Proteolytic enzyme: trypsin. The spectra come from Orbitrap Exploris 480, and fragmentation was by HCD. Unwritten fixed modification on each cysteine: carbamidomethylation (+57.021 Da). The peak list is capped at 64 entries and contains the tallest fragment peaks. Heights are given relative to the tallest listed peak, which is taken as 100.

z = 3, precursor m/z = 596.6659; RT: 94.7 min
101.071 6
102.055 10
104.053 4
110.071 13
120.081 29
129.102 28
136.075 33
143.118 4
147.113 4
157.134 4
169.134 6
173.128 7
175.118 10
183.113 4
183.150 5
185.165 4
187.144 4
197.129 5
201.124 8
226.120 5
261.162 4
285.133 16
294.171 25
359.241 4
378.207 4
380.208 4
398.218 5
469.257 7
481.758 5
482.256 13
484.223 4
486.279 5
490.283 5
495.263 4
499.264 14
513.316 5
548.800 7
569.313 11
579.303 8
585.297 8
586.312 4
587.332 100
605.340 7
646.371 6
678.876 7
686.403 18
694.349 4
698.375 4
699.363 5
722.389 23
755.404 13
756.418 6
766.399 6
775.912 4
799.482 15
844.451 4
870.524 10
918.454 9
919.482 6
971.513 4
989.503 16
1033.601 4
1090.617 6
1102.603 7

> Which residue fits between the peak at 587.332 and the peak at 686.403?
They sit 99.071 apart, and that matches valine (V) (residue mass 99.068).

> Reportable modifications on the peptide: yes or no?
No, none to report.

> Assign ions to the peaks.
175.118: y1 +R, 359.241: y3 +IA, 490.283: y4 +M, 587.332: y5 +P, 294.171: y5++, 686.403: y6 +V, 799.482: y7 +L, 870.524: y8 +A, 1033.601: y9 +Y, 1090.617: y10 +G, 201.124: b2 +VT, 585.297: b7, 698.375: b8 +I, 755.404: b9 +G, 918.454: b10 +Y, 989.503: b11 +A, 1102.603: b12 +L, 183.113: b2-H2O, 971.513: b11-H2O, 173.128: a2, 169.134: internal VP-CO, 197.129: internal VP, 101.071: immonium Q, 104.053: immonium M, 136.075: immonium Y

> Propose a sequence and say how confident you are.
VTGAAGQIGYALVPMIAR
Confidence: 99%